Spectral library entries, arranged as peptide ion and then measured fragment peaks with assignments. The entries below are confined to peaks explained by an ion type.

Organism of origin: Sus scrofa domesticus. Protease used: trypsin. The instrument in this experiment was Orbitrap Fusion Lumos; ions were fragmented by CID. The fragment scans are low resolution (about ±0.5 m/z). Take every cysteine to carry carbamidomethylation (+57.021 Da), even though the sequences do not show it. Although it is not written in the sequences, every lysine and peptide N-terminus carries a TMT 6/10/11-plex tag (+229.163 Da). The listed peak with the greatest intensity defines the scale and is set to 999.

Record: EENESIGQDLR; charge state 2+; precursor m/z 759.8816
288.1;311 "y2"
359.3;32 "b1"
588.2;38 "y5"
703.4;38 "a4"
731.3;143 "b4"
732.4;44 "b4 isotope"
751.0;190 "precursor-H2O++"
788.4;87 "y7"
818.2;78 "b5"
913.3;44 "b6-H2O"
931.3;110 "b6"
988.5;41 "b7"
1031.5;69 "y9"
1116.6;49 "b8"
1160.5;54 "y10"
1214.6;38 "b9-NH3"
1231.5;999 "b9"
1232.4;100 "b9 isotope"
1344.5;80 "b10"
Probability correct: 99%

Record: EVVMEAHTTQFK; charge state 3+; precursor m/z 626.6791
376.1;332 "y1"
486.8;111 "y6-H2O++"
513.2;351 "b7++"
522.3;318 "y7-H2O++"
531.5;197 "y7++"
555.0;166 "b8-H2O++"
563.8;268 "b8++"
595.7;135 "y8++"
605.2;301 "b9-H2O++"
614.2;105 "b9++"
620.8;999 "precursor-H2O+++"
651.4;155 "y3"
669.3;168 "b10-H2O++"
752.2;300 "y4 or b11++"
817.3;335 "b5"
888.4;233 "b6"
Probability correct: 99%